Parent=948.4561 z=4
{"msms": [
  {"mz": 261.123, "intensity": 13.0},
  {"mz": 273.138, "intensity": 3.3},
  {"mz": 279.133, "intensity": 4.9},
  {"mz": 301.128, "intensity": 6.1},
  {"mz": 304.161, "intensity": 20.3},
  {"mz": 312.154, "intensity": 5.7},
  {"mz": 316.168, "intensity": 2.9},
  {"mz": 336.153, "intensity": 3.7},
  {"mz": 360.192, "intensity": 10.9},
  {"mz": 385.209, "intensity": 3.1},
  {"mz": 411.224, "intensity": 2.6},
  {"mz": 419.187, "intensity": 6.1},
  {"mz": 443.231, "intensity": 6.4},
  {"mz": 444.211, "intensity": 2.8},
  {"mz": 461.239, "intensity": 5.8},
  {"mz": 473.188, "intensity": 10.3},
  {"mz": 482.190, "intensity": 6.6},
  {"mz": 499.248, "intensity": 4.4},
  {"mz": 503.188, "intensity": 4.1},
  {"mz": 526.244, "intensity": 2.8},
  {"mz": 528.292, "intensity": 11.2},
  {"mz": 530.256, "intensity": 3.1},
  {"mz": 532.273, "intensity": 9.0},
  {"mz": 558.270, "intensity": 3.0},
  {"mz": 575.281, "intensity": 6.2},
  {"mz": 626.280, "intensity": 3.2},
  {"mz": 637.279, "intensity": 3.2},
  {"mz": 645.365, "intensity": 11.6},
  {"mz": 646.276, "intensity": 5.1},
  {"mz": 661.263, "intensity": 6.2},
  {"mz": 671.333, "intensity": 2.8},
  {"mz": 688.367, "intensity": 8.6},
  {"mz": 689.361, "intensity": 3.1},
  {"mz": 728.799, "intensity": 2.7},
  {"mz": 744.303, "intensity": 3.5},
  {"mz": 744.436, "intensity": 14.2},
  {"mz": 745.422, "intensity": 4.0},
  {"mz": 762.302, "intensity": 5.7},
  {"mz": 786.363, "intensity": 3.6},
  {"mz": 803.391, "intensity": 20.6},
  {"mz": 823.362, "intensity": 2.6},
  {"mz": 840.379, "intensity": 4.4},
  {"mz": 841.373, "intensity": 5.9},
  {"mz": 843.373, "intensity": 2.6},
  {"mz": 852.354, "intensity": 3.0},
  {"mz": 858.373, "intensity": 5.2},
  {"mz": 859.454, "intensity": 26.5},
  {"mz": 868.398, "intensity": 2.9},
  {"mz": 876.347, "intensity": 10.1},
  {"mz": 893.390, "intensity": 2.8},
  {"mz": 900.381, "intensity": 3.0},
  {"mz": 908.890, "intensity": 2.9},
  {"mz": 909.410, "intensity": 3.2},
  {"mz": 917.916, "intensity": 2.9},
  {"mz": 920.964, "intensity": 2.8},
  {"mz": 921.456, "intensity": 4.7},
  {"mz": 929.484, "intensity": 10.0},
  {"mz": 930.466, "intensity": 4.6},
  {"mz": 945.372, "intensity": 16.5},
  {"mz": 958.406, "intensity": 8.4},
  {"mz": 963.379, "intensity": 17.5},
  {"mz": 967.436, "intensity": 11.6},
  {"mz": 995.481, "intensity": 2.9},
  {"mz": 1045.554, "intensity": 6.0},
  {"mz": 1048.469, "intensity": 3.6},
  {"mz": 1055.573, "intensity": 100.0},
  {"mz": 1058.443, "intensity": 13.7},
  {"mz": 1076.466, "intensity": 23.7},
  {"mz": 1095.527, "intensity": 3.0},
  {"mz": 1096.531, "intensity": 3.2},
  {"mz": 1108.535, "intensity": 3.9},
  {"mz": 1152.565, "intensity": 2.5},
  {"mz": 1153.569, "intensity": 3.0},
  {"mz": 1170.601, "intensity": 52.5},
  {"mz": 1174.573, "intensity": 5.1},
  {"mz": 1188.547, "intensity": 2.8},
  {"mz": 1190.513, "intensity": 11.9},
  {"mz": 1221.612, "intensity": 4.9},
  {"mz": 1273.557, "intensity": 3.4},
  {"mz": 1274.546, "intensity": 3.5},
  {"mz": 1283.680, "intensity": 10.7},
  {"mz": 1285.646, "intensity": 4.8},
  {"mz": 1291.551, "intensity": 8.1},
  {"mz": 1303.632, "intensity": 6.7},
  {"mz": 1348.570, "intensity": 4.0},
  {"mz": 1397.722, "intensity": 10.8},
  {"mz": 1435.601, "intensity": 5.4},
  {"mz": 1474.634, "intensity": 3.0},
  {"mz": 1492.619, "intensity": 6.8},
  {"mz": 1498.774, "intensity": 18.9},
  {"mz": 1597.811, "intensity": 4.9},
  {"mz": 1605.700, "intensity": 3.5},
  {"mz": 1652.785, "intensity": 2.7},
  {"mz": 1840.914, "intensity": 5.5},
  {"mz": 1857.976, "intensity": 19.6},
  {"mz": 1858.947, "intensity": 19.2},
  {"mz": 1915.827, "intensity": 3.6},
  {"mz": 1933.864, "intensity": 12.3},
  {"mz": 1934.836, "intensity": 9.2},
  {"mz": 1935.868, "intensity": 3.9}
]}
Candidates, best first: {"HYSDGTTNSINTGSGIDNVPYVTNLDPVDVILDER": "99%"}
Mods: none
Formula: C162H252N44O61
Calculated monoisotopic mass: 3789.7970 Da
Share of listed intensity explained: 75%
Bond coverage: 25 of 34
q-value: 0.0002
Protein: RagB/SusD domain protein (PBR_0731, D8DT52)
Location: 510-544
Taxon: Segatella baroniae
Precursor neutral mass: 3789.795 Da
Order taken from the database: H1-Y2, S3-D4, G5-T6, D17-V19, P20-V22, P27-V28, E34-R35
Fragment ions: internal-PY (261.123), a2 (273.138), b2 (301.128), y2 (304.161), internal-DPV (312.154), internal-VPY (360.192), internal-PVDV (411.224), y3 (419.187), internal-TNLD (444.211), internal-PYVT (461.239), b9-H2O++ (473.188), b9++ (482.190), b4 (503.188), y9++ (528.292), y4 (532.273), internal-PYVTN (575.281), b12-H2O++ (637.279), y5 (645.365), b12++ (646.276), b6 (661.263), internal-PYVTNL (688.367), b7-H2O (744.303), y6 (744.436), b7 (762.302), b17-NH3++ (852.354), y7 (859.454), b8 (876.347), b18-H2O++ (908.890), y16-NH3++ (920.964), y16++ (929.484), b9-H2O (945.372), b19-H2O++ (958.406), b9 (963.379), b19++ (967.436), a10 (1048.469), y9 (1055.573), b10-H2O (1058.443), b10 (1076.466), y10-NH3 (1153.569), y10 (1170.601), b23-H2O++ (1188.547), b11 (1190.513), b12-H2O (1273.557), b12-NH3 (1274.546), y11 (1283.680), b12 (1291.551), b13 (1348.570), y12 (1397.722), b14 (1435.601), b15-H2O (1474.634), b15 (1492.619), y13 (1498.774), b16 (1605.700), y16-NH3 (1840.914), y16 (1857.976), b19-H2O (1915.827), b19 (1933.864)

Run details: In terms of species, the sample is from Segatella baroniae B14. The sample: strain: B14; material: cells; medium: M2-B. Digested with trypsin. Instrument: Q Exactive HF; fragmentation: HCD.